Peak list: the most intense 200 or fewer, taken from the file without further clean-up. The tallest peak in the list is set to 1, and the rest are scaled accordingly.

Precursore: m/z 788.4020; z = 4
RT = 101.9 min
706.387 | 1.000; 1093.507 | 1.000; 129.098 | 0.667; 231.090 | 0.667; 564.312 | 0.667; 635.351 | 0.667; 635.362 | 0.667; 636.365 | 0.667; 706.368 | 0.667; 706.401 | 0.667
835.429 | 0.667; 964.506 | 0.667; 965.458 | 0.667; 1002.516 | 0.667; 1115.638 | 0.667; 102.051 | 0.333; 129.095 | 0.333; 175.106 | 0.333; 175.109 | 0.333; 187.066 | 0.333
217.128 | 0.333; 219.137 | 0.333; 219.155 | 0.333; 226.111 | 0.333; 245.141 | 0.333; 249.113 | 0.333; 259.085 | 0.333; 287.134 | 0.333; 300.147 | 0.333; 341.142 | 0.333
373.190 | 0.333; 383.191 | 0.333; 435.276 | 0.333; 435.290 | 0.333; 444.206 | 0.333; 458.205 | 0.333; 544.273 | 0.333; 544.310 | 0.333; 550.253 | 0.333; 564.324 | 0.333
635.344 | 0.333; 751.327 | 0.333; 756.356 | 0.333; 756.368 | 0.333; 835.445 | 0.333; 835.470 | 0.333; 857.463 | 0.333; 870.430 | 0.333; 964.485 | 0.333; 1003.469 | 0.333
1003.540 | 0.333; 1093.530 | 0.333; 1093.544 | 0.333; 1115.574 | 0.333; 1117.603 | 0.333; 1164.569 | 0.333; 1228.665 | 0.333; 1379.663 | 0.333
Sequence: FVKDPQTEGIIMIGEIGGTAEEEAAEFIR
Confidence: probable
Modifications: none
Mass error: +6.3 ppm
Cleavages seen: 11 of 28
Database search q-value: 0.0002
Protein match: Succinate--CoA ligase [ADP-forming] subunit alpha, mitochondrial (CHLRE_03g193850v5, A8IWJ8)
Organism: Chlamydomonas reinhardtii
Measured neutral mass: 3149.579 Da
Order taken from the database: F1-I10, M12-I16, G17-T19, F27-R29
Matched peaks: internal GGTA at 287.134, y3 at 435.276, y4 at 564.312, y5 at 635.351, y6 at 706.387, y7 at 835.429, y8 at 964.485, y9 at 1093.507, b10 at 1115.574, y10 at 1164.569, b11 at 1228.665, y13 at 1379.663

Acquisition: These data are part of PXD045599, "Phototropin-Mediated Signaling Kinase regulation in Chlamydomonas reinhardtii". The sample is from Chlamydomonas reinhardtii. Digestion enzyme: trypsin. The instrument in this experiment was TripleTOF 5600.